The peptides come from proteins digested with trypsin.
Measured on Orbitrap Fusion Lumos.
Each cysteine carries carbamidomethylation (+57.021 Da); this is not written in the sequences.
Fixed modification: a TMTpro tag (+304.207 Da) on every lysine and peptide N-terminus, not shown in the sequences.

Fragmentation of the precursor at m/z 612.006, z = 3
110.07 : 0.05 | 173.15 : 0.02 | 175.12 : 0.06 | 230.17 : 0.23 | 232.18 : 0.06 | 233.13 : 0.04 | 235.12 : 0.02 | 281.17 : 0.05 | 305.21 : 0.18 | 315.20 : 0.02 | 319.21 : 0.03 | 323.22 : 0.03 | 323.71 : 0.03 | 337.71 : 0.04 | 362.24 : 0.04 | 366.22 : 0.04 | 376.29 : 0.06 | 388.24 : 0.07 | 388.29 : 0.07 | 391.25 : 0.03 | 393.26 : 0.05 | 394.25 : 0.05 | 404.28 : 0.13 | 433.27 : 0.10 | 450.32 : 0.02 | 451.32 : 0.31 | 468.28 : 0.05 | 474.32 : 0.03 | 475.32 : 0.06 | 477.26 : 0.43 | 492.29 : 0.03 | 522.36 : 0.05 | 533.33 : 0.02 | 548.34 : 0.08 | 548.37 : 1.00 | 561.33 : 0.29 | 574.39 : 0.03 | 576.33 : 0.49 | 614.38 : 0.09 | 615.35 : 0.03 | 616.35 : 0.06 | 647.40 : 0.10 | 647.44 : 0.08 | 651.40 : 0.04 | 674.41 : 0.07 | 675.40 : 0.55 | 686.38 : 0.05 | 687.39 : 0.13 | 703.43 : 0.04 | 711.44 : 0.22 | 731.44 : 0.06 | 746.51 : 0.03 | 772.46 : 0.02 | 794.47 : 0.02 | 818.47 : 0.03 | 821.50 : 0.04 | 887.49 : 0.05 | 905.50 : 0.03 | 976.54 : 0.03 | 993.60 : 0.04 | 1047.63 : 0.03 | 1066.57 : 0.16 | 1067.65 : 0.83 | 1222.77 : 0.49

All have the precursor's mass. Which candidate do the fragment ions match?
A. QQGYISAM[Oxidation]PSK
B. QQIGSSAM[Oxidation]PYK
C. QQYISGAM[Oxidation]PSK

Answer B: QQIGSSAM[Oxidation]PYK.

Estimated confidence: 0.99
Labelled peaks: cleaved tag (305.21) | b1 (433.27) | y1 (451.32) | a2 (533.33) | b2 (561.33) | y2 (614.38) | b3 (674.41) | y3 (711.44) | b4 (731.44) | y4-64 (794.47) | b5 (818.47) | b6-18 (887.49) | b6 (905.50) | b7 (976.54)